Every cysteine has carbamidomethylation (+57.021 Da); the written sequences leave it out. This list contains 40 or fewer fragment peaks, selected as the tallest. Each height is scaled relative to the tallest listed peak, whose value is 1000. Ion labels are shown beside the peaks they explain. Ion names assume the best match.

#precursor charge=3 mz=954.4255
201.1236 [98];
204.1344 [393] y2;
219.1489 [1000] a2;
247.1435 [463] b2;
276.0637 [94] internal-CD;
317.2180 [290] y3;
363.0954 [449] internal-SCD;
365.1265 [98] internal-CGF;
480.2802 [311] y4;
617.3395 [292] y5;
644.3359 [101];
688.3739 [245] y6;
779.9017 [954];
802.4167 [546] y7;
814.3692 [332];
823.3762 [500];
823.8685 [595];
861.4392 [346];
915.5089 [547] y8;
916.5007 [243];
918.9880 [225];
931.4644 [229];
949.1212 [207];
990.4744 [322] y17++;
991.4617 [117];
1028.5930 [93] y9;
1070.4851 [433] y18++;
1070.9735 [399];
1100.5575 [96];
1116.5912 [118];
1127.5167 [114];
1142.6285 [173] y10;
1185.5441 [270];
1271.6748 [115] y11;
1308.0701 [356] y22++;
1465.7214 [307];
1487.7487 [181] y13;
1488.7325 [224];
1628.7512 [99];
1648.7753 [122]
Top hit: VFSCDLCGFQCSEENLLNAHYLGK
Assignment confidence: high
Modifications: only the fixed ones | Elemental formula: C123H185N33O40S3 | Monoisotopic mass: 2860.2619 Da | Precursor error: -2.5 ppm | Matched intensity: 53% | Cleavages seen: 14 of 23 | From protein: Zinc finger protein 407 (ZNF407, Q9C0G0) | Protein's organism: Homo sapiens | Residues whose order the peaks leave open: V1-F2, S3-L6, G8-C11, S12-E13, G23-K24

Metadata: The biological material was derived from Homo sapiens. The sample: strain: LoVo. The peptides come from proteins digested with trypsin. These are HCD spectra.